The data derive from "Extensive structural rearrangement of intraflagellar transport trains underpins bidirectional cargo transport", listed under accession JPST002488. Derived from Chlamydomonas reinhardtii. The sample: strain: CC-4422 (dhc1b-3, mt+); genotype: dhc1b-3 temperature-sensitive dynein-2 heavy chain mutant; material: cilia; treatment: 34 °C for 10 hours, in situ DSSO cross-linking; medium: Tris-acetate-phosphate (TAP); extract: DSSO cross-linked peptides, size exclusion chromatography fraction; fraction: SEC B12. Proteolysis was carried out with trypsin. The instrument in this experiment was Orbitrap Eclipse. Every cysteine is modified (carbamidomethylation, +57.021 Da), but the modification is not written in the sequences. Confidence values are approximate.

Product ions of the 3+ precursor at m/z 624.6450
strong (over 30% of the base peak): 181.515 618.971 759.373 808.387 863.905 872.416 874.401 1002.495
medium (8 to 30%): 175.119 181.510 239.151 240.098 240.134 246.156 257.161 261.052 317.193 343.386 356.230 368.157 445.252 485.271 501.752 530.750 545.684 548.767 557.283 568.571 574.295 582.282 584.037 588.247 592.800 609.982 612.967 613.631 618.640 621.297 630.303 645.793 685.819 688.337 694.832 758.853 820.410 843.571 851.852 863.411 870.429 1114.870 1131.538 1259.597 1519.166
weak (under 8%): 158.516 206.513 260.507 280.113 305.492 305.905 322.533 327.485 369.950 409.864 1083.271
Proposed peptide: KQVEQQEKDANEQAAR, probability 0.99
Mods: none | Elemental formula: C75H126N26O30 | Calculated mass: 1870.9133 Da | Error: -0.1 ppm | Observed mass: 1870.913 Da | Order not shown by the fragments: none
Peak annotations: 175.119 (y(1)) | 246.156 (y(2)) | 317.193 (y(3)) | 445.252 (y(4)) | 574.295 (y(5)) | 688.337 (y(6)) | 759.373 (y(7)) | 874.401 (y(8)) | 1002.495 (y(9)) | 501.752 (y(9)++) | 1131.538 (y(10)) | 1259.597 (y(11)) | 630.303 (y(11)++) | 758.853 (y(13)++) | 808.387 (y(14)++) | 872.416 (y(15)++) | 257.161 (b(2)) | 356.230 (b(3)) | 485.271 (b(4)) | 870.429 (b(7)) | 557.283 (b(9)++) | 592.800 (b(10)++) | 621.297 (y(11)-H2O++) | 685.819 (y(12)-NH3++) | 863.411 (y(15)-H2O++) | 863.905 (y(15)-NH3++) | 239.151 (b(2)-H2O) | 240.134 (b(2)-NH3) | 548.767 (b(9)-NH3++) | 618.640 (precursor-H2O+++) | 618.971 (precursor-NH3+++)